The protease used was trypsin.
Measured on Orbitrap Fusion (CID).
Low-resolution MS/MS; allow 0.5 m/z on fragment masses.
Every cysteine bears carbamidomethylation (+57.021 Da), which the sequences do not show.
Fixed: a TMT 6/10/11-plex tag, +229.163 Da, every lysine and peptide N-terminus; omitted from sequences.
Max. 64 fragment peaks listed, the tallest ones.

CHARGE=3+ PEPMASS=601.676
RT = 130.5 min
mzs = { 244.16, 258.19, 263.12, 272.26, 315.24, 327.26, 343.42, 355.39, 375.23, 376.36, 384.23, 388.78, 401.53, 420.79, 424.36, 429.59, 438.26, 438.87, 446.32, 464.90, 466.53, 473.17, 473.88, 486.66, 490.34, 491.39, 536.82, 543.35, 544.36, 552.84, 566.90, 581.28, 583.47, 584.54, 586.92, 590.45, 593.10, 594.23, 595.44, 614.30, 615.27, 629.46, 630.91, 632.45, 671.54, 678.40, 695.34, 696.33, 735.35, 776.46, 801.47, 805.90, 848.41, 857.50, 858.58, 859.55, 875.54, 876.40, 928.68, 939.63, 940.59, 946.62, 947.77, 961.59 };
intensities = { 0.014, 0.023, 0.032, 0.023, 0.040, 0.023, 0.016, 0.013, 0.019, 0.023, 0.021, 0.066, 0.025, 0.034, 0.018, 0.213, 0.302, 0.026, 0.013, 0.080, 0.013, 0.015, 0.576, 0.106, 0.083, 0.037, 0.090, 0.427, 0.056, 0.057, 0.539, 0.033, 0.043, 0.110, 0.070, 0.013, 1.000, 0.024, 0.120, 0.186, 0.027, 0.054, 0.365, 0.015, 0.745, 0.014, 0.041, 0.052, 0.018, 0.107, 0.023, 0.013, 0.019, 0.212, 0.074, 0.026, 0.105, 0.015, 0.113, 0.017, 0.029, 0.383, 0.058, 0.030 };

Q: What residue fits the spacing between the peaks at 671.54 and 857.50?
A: Gap: 185.96 | Match: tryptophan (W) | Residue mass: 186.08

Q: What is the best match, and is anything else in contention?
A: {"LSAQFVAWGAPASLR": "confident, 99%"}

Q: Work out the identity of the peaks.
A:
y5 543.35
y5++ 272.26
y6 614.30
y7 671.54
y8 857.50
y8++ 429.59
b4 629.46
b5 776.46
b6 875.54
b6++ 438.26
b7 946.62
b7++ 473.88
b8++ 566.90
b9++ 595.44
b10++ 630.91
y7-H2O++ 327.26
y9 or b7-H2O 928.68
y5 iso1 544.36
y6 iso1 615.27
b6 iso1 876.40
b7 iso1 947.77

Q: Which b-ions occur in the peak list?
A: b4, b5, b6, b7, b8, b9 and b10.

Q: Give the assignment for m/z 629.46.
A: Assignment for m/z 629.46: b4, i.e. the first 4 residues (LSAQ), charge 1+.